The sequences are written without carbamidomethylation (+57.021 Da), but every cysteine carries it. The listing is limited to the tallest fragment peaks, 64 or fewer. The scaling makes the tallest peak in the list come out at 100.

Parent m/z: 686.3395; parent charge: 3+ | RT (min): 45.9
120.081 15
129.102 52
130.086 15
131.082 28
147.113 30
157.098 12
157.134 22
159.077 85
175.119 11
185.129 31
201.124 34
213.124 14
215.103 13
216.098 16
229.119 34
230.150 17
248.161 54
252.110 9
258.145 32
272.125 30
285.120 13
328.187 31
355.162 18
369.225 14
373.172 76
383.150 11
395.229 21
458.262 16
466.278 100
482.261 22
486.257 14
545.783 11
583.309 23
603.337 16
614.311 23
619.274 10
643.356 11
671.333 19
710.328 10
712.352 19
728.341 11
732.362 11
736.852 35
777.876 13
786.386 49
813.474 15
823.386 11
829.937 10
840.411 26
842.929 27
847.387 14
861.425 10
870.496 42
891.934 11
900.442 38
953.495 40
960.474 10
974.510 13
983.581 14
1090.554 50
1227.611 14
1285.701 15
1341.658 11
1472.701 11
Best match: TGVDIVMNHHLQETSFTK (prob. 99%)
Modified residues: none; Calculated mass: 2056.0048 Da; Precursor error: -3.9 ppm; Taxon: Homo sapiens; Order taken from the database: T1-G2
Marked peaks: 159.077: b2, 373.172: b4, 248.161: y2, 129.102: y1-H2O, 1090.554: y9, 786.386: y13++, 953.495: y8, 900.442: y15++, 736.852: y12++, 229.119: int(DI), 201.124: int(DI-CO), 258.145: b3, 328.187: int(VDI), 147.113: y1, 272.125: int(GVD), 131.082: a2, 842.929: y14++, 840.411: y7, 583.309: y5, 614.311: y10++, 482.261: y4, 395.229: y3, 712.352: y6, 671.333: y11++, 355.162: b4-H2O, 230.150: a3, 458.262: a5, 120.081: imm F, 130.086: y1-NH3, 486.257: b5, 1227.611: y10, 777.876: y13-NH3++, 215.103: int(VD), 157.098: int(GV), 891.934: y15-NH3++, 545.783: y9++, 1472.701: y12, 823.386: y7-NH3, 383.150: int(MNH), 728.341: y12-NH3++, 1341.658: y11, 252.110: int(NH)

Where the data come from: Organism: Homo sapiens. Conditions of this sample: clinical group: histologically normal; time: adult; material: CD4+ T cells; extract: basic reversed-phase peptide fractionation; method: basic reversed-phase fractionation, LTQ Orbitrap Elite; fraction: 12. The data were collected using HCD fragmentation.